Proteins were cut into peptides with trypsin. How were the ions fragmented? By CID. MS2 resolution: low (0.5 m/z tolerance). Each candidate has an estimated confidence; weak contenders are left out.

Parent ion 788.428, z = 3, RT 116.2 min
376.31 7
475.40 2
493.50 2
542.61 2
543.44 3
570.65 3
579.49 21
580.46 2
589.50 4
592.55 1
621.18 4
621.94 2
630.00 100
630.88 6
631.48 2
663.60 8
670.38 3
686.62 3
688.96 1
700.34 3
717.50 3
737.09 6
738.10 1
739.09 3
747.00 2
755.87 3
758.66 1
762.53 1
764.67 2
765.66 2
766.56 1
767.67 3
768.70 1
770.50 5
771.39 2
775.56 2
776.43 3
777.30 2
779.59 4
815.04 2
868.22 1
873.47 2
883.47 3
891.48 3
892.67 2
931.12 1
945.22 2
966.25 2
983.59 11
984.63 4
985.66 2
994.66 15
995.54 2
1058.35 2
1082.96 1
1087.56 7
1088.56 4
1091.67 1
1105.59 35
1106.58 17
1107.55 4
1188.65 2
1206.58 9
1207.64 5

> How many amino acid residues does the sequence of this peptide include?
It has 19 residues.

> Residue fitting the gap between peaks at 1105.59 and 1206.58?
The distance between the peaks is 100.99, which fits the residue mass of threonine (T), 101.05.

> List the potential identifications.
- FTPSPVDFTITPETLQNVK(tmt) (99%)

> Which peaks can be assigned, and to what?
y1 (376.31), y8++ (579.49), y3 (589.50), y9++ (630.00), y10++ (686.62), y4 (717.50), y11++ (737.09), b15-H2O++ (815.04), b8 (891.48), b8 isotope (892.67), y15++ (966.25), b18++ (994.66), y17++ (1058.35), b10-H2O (1087.56), b10-H2O isotope (1088.56), b10 (1105.59), b10 isotope (1106.58), b11-H2O (1188.65), b11 (1206.58), b11 isotope (1207.64)

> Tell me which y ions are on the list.
y1, y3, y4, y8, y9, y10, y11, y15 and y17.

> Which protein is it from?
Vacuolar protein sorting-associated protein 26C (VPS26C, O14972), residues 150 to 168.